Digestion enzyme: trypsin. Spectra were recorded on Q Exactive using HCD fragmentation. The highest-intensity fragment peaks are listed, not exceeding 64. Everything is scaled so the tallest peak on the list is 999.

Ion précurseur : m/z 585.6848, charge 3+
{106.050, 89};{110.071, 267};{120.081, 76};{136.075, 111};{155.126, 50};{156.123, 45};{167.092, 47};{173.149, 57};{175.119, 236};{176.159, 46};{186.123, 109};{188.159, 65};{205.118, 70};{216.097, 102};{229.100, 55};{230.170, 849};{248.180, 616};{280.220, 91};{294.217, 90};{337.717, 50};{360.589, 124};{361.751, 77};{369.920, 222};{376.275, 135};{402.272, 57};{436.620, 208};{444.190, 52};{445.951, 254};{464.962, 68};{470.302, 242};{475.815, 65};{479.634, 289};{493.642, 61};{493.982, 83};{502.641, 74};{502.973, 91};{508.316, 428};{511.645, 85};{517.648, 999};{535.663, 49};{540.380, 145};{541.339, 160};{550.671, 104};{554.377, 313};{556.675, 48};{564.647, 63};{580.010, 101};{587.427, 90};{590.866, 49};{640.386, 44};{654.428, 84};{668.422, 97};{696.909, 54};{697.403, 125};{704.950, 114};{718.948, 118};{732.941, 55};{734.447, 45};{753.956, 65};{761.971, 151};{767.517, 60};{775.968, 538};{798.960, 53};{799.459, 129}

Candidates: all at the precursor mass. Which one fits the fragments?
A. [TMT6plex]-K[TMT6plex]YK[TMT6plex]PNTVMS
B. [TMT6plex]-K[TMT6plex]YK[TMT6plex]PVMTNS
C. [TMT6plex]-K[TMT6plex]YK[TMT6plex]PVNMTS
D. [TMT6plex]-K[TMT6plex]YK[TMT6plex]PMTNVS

Which one? D, [TMT6plex]-K[TMT6plex]YK[TMT6plex]PMTNVS. Totals of matched b and y ions: 4 for A, 4 for B, 4 for C and 8 for D.

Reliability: very high, 99%
Labelled peaks: whole tag (230.170), b(7)++ (775.968), b(3)++ (554.377), b(6)++ (718.948), Y immonium (136.075), p-NH3+++ (580.010), b(5)++ (668.422), b(1) (587.427), b(1)++ (294.217), y(1) (106.050), y(2) (205.118)